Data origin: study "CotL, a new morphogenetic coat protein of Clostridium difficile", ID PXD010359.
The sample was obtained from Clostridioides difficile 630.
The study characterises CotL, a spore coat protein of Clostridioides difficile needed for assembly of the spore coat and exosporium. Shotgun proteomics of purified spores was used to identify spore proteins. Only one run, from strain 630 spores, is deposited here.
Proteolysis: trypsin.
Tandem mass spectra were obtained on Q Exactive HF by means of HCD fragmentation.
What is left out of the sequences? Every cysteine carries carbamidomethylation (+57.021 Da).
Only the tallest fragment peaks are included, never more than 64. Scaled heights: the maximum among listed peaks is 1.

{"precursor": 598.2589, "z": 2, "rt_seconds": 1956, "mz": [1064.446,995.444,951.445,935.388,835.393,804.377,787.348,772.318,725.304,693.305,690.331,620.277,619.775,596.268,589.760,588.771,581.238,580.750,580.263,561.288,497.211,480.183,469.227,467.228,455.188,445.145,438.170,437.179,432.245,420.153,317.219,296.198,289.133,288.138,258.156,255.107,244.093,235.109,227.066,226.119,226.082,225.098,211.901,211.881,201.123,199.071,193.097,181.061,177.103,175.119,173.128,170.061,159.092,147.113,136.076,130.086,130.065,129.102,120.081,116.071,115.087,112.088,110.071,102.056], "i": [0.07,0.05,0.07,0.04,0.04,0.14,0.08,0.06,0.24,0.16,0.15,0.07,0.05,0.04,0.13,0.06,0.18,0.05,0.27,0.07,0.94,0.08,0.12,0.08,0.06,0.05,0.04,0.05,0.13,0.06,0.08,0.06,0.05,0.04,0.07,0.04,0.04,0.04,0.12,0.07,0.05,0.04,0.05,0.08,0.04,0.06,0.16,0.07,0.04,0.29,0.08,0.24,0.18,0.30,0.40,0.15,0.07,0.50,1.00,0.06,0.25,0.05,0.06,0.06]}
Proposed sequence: EDFNEEDGIK (prob. 99%)
Elemental formula: C50H74N12O22; Calculated mass: 1194.5041 Da; Precursor mass error: -0.7 ppm; Cleavages seen: 7 of 9; From protein: ABC-type transport system, ATP-binding protein (CD630_20680, Q188D7); Residues: 106-115; Taxon: Clostridioides difficile; Neutral mass: 1194.503 Da
Ion assignments:
| m/z | ion |
|---|---|
| 120.081 | immonium F |
| 129.102 | y(1)-H2O |
| 147.113 | y(1) |
| 690.331 | y(6) |
| 130.086 | y(1)-NH3 |
| 804.377 | y(7) |
| 432.245 | y(4) |
| 227.066 | b(2)-H2O |
| 787.348 | y(7)-NH3 |
| 317.219 | y(3) |
| 951.445 | y(8) |
| 561.288 | y(5) |
| 102.056 | a(1) |